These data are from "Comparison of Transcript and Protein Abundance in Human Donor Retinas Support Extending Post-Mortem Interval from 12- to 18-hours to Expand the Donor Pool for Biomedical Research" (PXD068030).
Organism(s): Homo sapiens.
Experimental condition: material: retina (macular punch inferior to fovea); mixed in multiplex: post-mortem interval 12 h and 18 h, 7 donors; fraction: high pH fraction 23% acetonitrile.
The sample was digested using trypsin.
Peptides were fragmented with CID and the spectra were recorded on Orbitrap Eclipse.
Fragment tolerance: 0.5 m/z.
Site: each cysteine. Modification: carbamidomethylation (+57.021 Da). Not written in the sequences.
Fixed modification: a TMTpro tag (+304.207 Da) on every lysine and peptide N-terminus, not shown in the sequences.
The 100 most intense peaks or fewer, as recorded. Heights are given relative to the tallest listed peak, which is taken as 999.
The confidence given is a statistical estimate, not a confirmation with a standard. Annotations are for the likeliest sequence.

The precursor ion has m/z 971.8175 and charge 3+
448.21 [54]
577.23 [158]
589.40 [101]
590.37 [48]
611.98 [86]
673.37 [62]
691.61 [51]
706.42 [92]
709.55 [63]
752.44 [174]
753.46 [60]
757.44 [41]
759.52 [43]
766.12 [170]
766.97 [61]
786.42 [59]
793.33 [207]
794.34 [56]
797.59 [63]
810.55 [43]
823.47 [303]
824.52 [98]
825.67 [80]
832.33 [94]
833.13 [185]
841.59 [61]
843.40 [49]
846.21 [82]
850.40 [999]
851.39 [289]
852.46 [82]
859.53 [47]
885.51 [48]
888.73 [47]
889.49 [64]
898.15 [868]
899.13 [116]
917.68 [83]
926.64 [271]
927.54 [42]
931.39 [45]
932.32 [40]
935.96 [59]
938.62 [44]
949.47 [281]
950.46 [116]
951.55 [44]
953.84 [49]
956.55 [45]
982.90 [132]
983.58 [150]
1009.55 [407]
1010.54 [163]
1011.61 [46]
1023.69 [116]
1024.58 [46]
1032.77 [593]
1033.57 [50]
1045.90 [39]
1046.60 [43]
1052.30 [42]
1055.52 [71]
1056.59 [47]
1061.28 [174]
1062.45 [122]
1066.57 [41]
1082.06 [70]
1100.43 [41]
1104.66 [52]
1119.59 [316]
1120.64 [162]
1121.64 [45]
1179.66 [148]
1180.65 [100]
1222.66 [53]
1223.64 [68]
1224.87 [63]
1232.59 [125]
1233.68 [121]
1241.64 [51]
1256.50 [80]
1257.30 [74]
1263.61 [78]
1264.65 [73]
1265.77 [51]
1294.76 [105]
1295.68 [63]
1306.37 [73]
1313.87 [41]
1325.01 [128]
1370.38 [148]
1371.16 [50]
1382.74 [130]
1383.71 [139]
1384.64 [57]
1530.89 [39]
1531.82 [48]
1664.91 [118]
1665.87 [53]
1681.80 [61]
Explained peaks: y3 (448.21), y4 (577.23), b3 (589.40), b3 iso1 (590.37), y5 (706.42), y13^2 (709.55), b4 (752.44), b4 iso1 (753.46), y6 (793.33), y6 iso1 (794.34), y15^2 (810.55), b5 (823.47), b5 iso1 (824.52), y7-H2O or b13-H2O^2 (832.33), b13^2 (841.59), y7 (850.40), y7 iso1 (851.39), b14^2 (898.15), b15-H2O^2 (917.68), b15^2 (926.64), y8-H2O (931.39), y8 (949.47), y8 iso1 (950.46), b16^2 (982.90), b6 (1009.55), b6 iso1 (1010.54), b17-H2O^2 (1023.69), b17^2 (1032.77), b18^2 (1061.28), b7 (1066.57), b19^2 (1104.66), y10 (1119.59), y10 iso1 (1120.64), b8 (1179.66), b8 iso1 (1180.65), y11 (1232.59), b9 (1294.76), b9 iso1 (1295.68), b23^2 (1370.38), b13 (1681.80)
Sequence: GQVYAWGLDSDGQLGLVGSEECIR
Confidence in the match: 0.99
Modifications: only the fixed ones
Precursor mass error: +0.3 ppm
Share of listed intensity explained: 64%
Bonds covered: 18 of 23
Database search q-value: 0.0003
Protein: Probable E3 ubiquitin-protein ligase HERC4 (HERC4, Q5GLZ8)
Residues: 103-126
Taxon: Homo sapiens
Order not fixed by the main ion series: G1-V3, S10-D11, G12-Q13, C22-I23